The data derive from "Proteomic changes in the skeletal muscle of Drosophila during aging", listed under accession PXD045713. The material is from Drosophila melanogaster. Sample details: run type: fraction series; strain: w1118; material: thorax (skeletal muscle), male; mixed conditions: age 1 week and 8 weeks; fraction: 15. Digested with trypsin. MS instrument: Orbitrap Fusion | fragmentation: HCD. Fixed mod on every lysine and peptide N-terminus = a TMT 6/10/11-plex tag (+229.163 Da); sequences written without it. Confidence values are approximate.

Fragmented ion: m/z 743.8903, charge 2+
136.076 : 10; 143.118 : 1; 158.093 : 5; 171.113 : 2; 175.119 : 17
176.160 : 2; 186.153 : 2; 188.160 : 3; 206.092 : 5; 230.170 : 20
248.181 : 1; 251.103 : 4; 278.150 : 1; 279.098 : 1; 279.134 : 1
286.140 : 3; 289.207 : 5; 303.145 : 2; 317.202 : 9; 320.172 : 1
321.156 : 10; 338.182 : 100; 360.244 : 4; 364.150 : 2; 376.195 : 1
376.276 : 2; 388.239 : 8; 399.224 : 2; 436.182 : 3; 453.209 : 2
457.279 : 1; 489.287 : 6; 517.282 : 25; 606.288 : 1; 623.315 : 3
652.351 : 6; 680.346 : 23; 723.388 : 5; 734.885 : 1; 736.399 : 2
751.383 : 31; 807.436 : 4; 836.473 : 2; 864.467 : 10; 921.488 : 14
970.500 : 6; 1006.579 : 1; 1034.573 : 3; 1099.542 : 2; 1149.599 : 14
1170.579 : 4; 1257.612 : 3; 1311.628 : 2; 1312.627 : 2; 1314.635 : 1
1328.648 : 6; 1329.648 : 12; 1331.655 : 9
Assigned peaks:
  175.119 y1 +R
  338.182 y2 +Y
  453.209 y3 +D
  623.315 y5 +GL
  736.399 y6 +L
  807.436 y7 +A
  970.500 y8 +Y
  1099.542 y9 +E
  1170.579 y10 +A
  317.202 b1 +S
  388.239 b2 +A
  517.282 b3 +E
  680.346 b4 +Y
  751.383 b5 +A
  864.467 b6 +L
  921.488 b7 +G
  1034.573 b8 +L
  1149.599 b9 +D
  158.093 y1-NH3
  320.172 y2-H2O
  321.156 y2-NH3
  436.182 y3-NH3
  606.288 y5-NH3
  289.207 a1
  360.244 a2
  489.287 a3
  652.351 a4
  723.388 a5
  836.473 a6
  1006.579 a8
  734.885 precursor-H2O²⁺
  143.118 int. LG-CO
  171.113 int. LG
  251.103 int. DY-CO
  279.098 int. DY
  286.140 int. GLD
  364.150 int. AEY
  399.224 int. LGLD
  136.076 imm. Y
  230.170 tag ion
Candidate sequences: {"SAEYALGLDYR": "99%"}
PTMs: only the fixed ones
Chemical formula: C64[13C]4H104N15[15N]O21
Calculated mass: 1485.7666 Da
Mass error: -0.4 ppm
Explained intensity: 87%
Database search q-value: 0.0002
Protein match: UDP-glucuronosyltransferase (Ugt49B1, Q9W2J4)
Position in protein: 410-420
Neutral mass: 1485.766 Da
Residues the ladder does not order: none